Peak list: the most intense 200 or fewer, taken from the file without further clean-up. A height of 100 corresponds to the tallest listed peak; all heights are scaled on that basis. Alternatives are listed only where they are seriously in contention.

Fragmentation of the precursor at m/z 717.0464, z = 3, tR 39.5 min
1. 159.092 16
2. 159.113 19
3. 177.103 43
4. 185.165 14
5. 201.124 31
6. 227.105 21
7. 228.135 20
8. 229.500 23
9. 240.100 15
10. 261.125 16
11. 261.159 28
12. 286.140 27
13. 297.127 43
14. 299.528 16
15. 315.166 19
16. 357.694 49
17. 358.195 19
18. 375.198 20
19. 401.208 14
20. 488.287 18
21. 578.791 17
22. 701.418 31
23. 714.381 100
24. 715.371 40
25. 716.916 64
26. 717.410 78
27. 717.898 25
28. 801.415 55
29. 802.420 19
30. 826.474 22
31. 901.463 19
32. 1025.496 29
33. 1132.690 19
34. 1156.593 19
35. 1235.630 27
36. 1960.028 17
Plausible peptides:
* LKLDNIEFFDISPELNNK (confidence 90%)
Mods: none; Elemental formula: C98H153N23O31; Monoisotopic mass: 2148.1103 Da; Matched intensity: 35%; Measured neutral mass: 2148.117 Da
Annotated peaks:
261.159	y2
357.694	y6++
358.195	y6++ 13C
375.198	y3
401.208	y7++
488.287	y4
714.381	y6
801.415	y7
802.420	y7 13C
826.474	b7
1235.630	b10

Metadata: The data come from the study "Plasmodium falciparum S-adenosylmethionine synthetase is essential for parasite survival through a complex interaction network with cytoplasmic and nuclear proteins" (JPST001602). Recorded for this sample: organism: Plasmodium falciparum; strain: NF54; extract: streptavidin pull-down of biotinylated proteins; method: nanoLC-MS/MS Orbitrap Exploris 480 DDA positive mode. Digestion protease: trypsin. The data were collected using HCD fragmentation.